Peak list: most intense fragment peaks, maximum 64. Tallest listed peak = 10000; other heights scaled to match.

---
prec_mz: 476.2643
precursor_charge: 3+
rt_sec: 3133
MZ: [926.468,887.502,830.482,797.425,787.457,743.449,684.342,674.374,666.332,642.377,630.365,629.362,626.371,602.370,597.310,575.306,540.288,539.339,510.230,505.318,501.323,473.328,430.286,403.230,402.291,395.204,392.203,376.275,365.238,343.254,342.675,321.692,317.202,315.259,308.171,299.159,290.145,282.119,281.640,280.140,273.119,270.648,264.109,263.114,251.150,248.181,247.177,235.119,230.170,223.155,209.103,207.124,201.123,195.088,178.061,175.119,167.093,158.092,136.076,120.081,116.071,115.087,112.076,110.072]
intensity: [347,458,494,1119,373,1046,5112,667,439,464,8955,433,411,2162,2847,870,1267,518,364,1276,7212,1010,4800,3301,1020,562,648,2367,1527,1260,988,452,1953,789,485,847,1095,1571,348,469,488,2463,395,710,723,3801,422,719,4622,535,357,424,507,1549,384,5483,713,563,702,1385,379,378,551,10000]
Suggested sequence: [TMT6plex]-SLAELSGHLDR [99%]
Mods: a TMT 6/10/11-plex tag on the N-terminus | Molecular formula: C58[13C]4H104N17[15N]O20 | Error: -4.8 ppm | Explained intensity: 77% | Cleavages seen: 10 of 10 | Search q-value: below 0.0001 | From protein: Apolipoprotein A-IV (APOA4, F6RZ27) | Taxon: Equus caballus | Neutral mass: 1425.771 Da | Order not fixed by the main ion series: none
Annotated peaks: 110.072 (Imm-H), 158.092 (y1-17), 167.093 (int. GH-28), 175.119 (y1), 195.088 (int. GH), 201.123 (int. LS), 223.155 (int. HL-28), 230.170 (whole tag), 251.150 (int. HL), 264.109 (int. SGH-18), 270.648 (y4^2), 273.119 (y2-17), 282.119 (int. SGH), 290.145 (y2), 299.159 (y5^2), 308.171 (int. GHL), 317.202 (b1), 342.675 (y6^2), 395.204 (int. LSGH), 402.291 (a2), 403.230 (y3), 430.286 (b2), 473.328 (a3), 501.323 (b3), 540.288 (y4), 597.310 (y5), 602.370 (a4), 630.365 (b4), 666.332 (y6-18), 684.342 (y6), 743.449 (b5), 797.425 (y7), 830.482 (b6), 887.502 (b7), 926.468 (y8)

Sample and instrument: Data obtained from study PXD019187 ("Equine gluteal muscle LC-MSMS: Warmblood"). The sample material stems from Equus caballus. Recorded for this sample: strain: Warmblood; material: gluteus medius muscle; mixed groups: myofibrillar myopathy and control horses in one TMT10 set; extract: RIPA buffer protein extract, tryptic peptides. Digestion of the proteins employed trypsin. The measurements were made on Q Exactive HF.